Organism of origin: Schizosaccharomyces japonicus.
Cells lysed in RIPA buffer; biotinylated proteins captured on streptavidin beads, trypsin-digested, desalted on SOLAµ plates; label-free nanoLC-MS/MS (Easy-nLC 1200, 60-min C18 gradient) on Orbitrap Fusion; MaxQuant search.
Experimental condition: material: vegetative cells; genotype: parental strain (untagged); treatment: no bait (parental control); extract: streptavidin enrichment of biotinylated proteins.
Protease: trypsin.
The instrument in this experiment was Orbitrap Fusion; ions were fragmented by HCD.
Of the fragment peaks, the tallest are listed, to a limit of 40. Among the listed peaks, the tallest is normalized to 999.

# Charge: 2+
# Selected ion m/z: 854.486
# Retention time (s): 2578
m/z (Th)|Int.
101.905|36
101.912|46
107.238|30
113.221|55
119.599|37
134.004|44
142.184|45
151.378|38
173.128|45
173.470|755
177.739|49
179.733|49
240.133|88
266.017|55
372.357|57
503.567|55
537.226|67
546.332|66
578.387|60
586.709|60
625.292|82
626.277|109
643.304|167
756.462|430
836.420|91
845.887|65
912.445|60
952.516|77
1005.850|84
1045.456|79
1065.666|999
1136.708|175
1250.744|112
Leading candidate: GTVAENAPIVPISAQLK
Reliability: 90%
PTMs: none
Monoisotopic mass: 1706.9567 Da
Explained intensity: 56%
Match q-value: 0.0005
Protein match: Eukaryotic translation initiation factor 2 subunit gamma (tif213, B6JVQ1)
Species: Schizosaccharomyces japonicus
Order not shown by the fragments: G1-E5, P8-V10, P11-I12, S13-K17
Interpreted peaks: y5 at 546.332; y7 at 756.462; y10 at 1065.666; y11 at 1136.708; y12 at 1250.744; b7 at 643.304; b10 at 952.516; b3-H2O at 240.133; b7-H2O at 625.292; b7-NH3 at 626.277; b9-NH3 at 836.420